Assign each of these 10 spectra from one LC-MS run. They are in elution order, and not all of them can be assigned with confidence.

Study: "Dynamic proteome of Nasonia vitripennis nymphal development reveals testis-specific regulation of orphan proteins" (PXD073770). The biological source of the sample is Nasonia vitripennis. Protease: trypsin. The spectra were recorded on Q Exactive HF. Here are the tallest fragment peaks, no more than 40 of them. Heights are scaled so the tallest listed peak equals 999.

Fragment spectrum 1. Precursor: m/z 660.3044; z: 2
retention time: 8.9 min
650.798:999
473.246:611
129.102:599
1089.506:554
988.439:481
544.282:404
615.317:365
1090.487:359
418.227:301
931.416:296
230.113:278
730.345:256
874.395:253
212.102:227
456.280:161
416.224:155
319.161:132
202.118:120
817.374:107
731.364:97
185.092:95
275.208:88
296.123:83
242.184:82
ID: QTTGGGSDAAGPSGR as its M+1 isotope, confident
Fragment annotation:
- y4, 416.224
- y5, 473.246
- y6, 544.282
- y7, 615.317
- y8, 730.345
- y9, 817.374
- y10, 874.395
- y11, 931.416
- y12, 988.439
- y13, 1089.506
- b2, 230.113
- b2-H2O, 212.102
- a2, 202.118
- parent-H2O(2+), 650.798
- internal PS, 185.092

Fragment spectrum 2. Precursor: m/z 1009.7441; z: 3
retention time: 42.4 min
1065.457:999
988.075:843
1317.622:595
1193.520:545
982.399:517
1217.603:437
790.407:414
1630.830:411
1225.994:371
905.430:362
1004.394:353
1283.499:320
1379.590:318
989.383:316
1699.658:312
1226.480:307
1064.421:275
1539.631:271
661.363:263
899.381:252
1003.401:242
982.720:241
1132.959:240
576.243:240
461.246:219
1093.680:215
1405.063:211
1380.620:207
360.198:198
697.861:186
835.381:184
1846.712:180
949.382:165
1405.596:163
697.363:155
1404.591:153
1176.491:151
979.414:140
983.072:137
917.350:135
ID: AM[+15.9949]NKDWHSGHFC[+57.0215]C[+57.0215]WQC[+57.0215]DESLTGQR as its M+1 isotope, confident
Fragment annotation:
- y3, 360.198
- y4, 461.246
- y6, 661.363
- y7, 790.407
- y8, 905.430
- y9, 1065.457
- y10, 1193.520
- y11, 1379.590
- y12, 1539.631
- y13, 1699.658
- y14, 1846.712
- y17(2+), 1064.421
- y18(2+), 1132.959
- y19(2+), 1225.994
- y22(2+), 1404.591
- b5, 576.243
- b7, 899.381
- b14(2+), 917.350
- b20(2+), 1283.499
- y10-NH3, 1176.491
- b7-CH4SO, 835.381
- parent-CH4SO(3+), 988.075
- parent-H2O(3+), 1003.401

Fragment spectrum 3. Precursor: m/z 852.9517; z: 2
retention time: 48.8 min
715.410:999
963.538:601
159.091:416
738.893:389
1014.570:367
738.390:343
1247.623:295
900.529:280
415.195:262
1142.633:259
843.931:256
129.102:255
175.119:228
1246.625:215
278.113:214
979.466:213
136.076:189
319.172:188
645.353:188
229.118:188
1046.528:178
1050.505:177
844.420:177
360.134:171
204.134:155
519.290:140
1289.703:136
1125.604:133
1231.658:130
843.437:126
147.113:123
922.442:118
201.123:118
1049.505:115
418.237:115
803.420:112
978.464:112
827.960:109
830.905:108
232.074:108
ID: VEWFQNGKPVTVGSR as its M+1 isotope, confident
Fragment annotation:
- y1, 175.119
- y3, 319.172
- y4, 418.237
- y5, 519.290
- y7, 715.410
- y9, 900.529
- y10, 1014.570
- y11, 1142.633
- y12, 1289.703
- y12(2+), 645.353
- y13(2+), 738.390
- b2, 229.118
- b3, 415.195
- y11-NH3, 1125.604
- a2, 201.123
- parent-H2O(2+), 843.437
- parent-NH3(2+), 843.931
- immonium W, 159.091
- y13(2+) iso1, 738.893

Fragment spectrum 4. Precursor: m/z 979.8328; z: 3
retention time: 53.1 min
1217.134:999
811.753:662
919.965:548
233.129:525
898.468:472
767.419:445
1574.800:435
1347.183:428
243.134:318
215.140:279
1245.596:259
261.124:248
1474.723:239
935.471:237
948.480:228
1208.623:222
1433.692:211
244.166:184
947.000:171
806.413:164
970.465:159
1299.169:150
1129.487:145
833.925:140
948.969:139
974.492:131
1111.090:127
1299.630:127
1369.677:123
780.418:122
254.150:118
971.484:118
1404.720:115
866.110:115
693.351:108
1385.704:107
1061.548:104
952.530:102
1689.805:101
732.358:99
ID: IEPYPDTNLKVEWFHNGKPLSTGHR as its M+2 isotope, probable
Fragment annotation:
- y7, 767.419
- y9, 952.530
- y16(2+), 947.000
- y19(2+), 1111.090
- y21(2+), 1217.134
- y22(3+), 866.110
- y23(2+), 1347.183
- b2, 243.134
- b15(2+), 935.471
- y21-NH3(2+), 1208.623
- a2, 215.140

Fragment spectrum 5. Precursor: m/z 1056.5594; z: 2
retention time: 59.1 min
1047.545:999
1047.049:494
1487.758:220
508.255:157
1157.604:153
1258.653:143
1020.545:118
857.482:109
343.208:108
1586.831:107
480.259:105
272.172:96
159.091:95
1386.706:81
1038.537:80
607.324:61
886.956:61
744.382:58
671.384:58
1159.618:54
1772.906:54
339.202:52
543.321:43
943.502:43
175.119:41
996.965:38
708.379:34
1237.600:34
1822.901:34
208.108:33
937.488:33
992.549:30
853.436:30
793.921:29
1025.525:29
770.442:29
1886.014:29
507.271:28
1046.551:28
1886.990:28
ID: QPLWVTQTHYSVQTVAPR as its M+1 isotope, confident
Fragment annotation:
- y1, 175.119
- y2, 272.172
- y3, 343.208
- y5, 543.321
- y6, 671.384
- y8, 857.482
- y9, 1020.545
- y10, 1157.604
- y11, 1258.653
- y12, 1386.706
- y13, 1487.758
- y13(2+), 744.382
- y14, 1586.831
- y14(2+), 793.921
- y15, 1772.906
- y15(2+), 886.956
- y16(2+), 943.502
- b3, 339.202
- b2-H2O, 208.108
- b4-H2O, 507.271
- b4-NH3, 508.255
- b5-NH3, 607.324
- b10-NH3, 1237.600
- b16-NH3, 1822.901
- parent-H2O(2+), 1047.049
- parent-NH3(2+), 1047.545
- immonium W, 159.091

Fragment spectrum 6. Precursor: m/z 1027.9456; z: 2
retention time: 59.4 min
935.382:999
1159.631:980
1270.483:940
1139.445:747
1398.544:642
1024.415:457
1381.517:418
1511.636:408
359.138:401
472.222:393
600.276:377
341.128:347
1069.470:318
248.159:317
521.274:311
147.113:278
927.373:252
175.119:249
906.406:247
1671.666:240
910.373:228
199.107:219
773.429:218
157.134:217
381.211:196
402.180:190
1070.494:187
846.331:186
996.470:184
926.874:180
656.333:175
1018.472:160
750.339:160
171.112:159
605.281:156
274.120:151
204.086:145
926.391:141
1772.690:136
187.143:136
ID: ALPTC[+57.0215]LQMDNC[+57.0215]NDC[+57.0215]LTK as its M+1 isotope, confident
Fragment annotation:
- y1, 147.113
- y2, 248.159
- y4, 521.274
- y6, 750.339
- y7, 910.373
- y8, 1024.415
- y9, 1139.445
- y10, 1270.483
- y11, 1398.544
- y12, 1511.636
- y13, 1671.666
- y14, 1772.690
- y15(2+), 935.382
- b6, 656.333
- y11-NH3, 1381.517
- y15-NH3(2+), 926.874
- a2, 157.134
- internal PT-CO, 171.112
- internal PT, 199.107
- internal C[+57.0215]L, 274.120
- internal PTC[+57.0215]-H2O, 341.128
- internal PTC[+57.0215], 359.138
- internal C[+57.0215]LQ, 402.180
- internal LPTC[+57.0215], 472.222
- internal PTC[+57.0215]LQ, 600.276
- y15-NH3(2+) iso1, 927.373

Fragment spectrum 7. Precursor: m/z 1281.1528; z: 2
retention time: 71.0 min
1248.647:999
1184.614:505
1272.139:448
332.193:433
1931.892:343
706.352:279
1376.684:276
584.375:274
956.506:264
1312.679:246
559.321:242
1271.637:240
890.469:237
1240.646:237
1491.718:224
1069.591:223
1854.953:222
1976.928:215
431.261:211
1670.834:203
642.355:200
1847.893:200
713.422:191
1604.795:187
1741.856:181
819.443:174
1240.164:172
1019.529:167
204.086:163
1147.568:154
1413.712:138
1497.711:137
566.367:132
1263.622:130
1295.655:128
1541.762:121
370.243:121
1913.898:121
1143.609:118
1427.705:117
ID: KIQTIENELDQTQEALM[+15.9949]QVNAK as its M+1 isotope, confident
Fragment annotation:
- y3, 332.193
- y4, 431.261
- y5, 559.321
- y6, 706.352
- y7, 819.443
- y8, 890.469
- y9, 1019.529
- y10, 1147.568
- y11, 1248.647
- y12, 1376.684
- y13, 1491.718
- y14, 1604.795
- y16, 1847.893
- y17, 1976.928
- b3, 370.243
- b5, 584.375
- b6, 713.422
- b8, 956.506
- b9, 1069.591
- b10, 1184.614
- b11, 1312.679
- b12, 1413.712
- b13, 1541.762
- b14, 1670.834
- b15, 1741.856
- b16, 1854.953
- y6-CH4SO, 642.355
- y13-CH4SO, 1427.705
- b5-H2O, 566.367
- b11-NH3, 1295.655
- parent-H2O(2+), 1271.637
- parent-NH3(2+), 1272.139

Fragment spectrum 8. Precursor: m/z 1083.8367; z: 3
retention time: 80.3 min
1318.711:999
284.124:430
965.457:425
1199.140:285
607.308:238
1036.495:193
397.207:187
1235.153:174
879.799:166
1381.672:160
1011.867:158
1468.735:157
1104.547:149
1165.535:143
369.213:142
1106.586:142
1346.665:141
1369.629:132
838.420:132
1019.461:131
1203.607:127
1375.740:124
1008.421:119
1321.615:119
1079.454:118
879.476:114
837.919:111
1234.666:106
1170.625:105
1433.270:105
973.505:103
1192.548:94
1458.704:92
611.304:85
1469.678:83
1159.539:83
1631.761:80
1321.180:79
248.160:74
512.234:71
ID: IKQAC[+57.0215]NEVSEWLYEEGFEAPAETYEQK as its M+1 isotope, possible
Fragment annotation:
- y8, 965.457
- y9, 1036.495
- y10, 1165.535
- y12, 1369.629
- b10, 1159.539
- b12, 1458.704
- y9-NH3, 1019.461

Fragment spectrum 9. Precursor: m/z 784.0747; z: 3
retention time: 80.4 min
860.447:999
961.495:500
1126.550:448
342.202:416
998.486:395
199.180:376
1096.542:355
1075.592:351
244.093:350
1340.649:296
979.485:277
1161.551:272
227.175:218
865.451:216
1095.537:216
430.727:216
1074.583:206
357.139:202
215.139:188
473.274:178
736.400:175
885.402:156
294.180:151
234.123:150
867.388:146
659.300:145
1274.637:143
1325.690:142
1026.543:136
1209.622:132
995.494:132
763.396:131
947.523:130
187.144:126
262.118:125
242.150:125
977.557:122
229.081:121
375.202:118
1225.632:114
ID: EPLPTM[+15.9949]EAIYLITPSNQSVTK as its M+2 isotope, probable
Fragment annotation:
- y7, 763.396
- y8, 860.447
- y8(2+), 430.727
- y9, 961.495
- y10, 1074.583
- b8, 885.402
- b9, 998.486
- b10, 1161.551
- b11, 1274.637
- b8-H2O, 867.388
- y10 iso1, 1075.592

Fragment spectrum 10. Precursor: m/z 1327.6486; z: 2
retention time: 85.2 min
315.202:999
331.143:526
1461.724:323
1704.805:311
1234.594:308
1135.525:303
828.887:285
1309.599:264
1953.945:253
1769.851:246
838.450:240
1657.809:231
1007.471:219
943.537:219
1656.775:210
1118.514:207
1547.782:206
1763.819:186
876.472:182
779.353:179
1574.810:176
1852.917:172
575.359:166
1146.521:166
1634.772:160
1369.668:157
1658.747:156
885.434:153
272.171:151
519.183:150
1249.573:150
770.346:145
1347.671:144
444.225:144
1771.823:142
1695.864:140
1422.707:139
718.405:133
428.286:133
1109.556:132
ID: C[+57.0215]GILQQTDYLNLVQC[+57.0215]ETLEDLK as its M+1 isotope, confident
Fragment annotation:
- y6, 718.405
- y8, 1007.471
- y9, 1135.525
- y10, 1234.594
- y11, 1347.671
- y12, 1461.724
- y13, 1574.810
- y15, 1852.917
- y16, 1953.945
- b3, 331.143
- b4, 444.225
- y9-NH3, 1118.514
- internal QC[+57.0215]ET, 519.183